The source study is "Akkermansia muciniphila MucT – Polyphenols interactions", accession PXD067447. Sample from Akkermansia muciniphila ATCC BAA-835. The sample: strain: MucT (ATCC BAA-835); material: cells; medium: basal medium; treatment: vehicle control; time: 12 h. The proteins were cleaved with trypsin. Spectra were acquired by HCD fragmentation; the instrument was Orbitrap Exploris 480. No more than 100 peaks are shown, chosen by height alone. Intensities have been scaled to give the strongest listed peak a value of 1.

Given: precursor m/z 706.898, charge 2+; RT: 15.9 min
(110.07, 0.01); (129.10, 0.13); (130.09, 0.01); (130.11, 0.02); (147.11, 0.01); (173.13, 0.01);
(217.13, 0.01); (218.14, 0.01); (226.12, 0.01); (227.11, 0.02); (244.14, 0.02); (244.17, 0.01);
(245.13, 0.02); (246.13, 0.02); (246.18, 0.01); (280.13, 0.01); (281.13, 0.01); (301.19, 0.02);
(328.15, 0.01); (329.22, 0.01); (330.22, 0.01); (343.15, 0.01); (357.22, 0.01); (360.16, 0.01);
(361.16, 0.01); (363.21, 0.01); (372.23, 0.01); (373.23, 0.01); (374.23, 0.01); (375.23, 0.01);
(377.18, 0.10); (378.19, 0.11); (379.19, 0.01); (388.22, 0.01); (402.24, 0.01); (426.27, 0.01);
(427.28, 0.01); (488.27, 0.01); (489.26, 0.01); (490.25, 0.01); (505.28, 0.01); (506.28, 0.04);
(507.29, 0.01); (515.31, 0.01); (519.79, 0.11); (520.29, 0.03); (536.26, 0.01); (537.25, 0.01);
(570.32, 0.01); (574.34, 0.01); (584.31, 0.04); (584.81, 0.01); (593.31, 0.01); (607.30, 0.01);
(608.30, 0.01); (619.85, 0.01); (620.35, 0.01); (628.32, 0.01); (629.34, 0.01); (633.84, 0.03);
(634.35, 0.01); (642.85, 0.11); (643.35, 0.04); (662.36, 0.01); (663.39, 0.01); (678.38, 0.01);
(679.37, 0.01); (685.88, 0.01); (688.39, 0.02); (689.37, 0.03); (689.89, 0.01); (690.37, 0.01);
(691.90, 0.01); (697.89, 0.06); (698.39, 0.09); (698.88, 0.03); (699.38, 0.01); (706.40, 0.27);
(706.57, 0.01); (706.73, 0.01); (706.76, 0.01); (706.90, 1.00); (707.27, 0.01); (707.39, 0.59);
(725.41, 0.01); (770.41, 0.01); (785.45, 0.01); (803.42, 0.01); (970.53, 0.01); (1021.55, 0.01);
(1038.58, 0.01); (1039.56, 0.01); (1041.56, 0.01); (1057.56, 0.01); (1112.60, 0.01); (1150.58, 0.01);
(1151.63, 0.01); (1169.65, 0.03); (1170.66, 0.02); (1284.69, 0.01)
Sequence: KNLSSLAAPETPGK (confidence 0.90)
PTMs: none
Explained intensity: 65%
Cleavages seen: 9 of 13
Species: Akkermansia muciniphila
Precursor neutral mass: 1411.781 Da
Assignments: [(129.10, "y1-H2O+"), (130.09, "y1-NH3+"), (130.11, "y1-H2O+ 13C"), (147.11, "y1+"), (226.12, "b2-NH3+"), (301.19, "y3+"), (328.15, "internal-PET"), (402.24, "y4+"), (506.28, "b10++"), (628.32, "y6+"), (633.84, "b13++"), (634.35, "b13++ 13C"), (642.85, "y13++"), (643.35, "y13++ 13C"), (697.89, "precursor-H2O++"), (698.39, "precursor-NH3++"), (698.88, "precursor-NH3++ 13C"), (699.38, "y7+"), (706.90, "precursor++"), (707.39, "precursor++ 13C"), (770.41, "y8+"), (785.45, "b8+"), (970.53, "y10+"), (1039.56, "y11-H2O+"), (1057.56, "y11+"), (1112.60, "b11+"), (1284.69, "y13+")]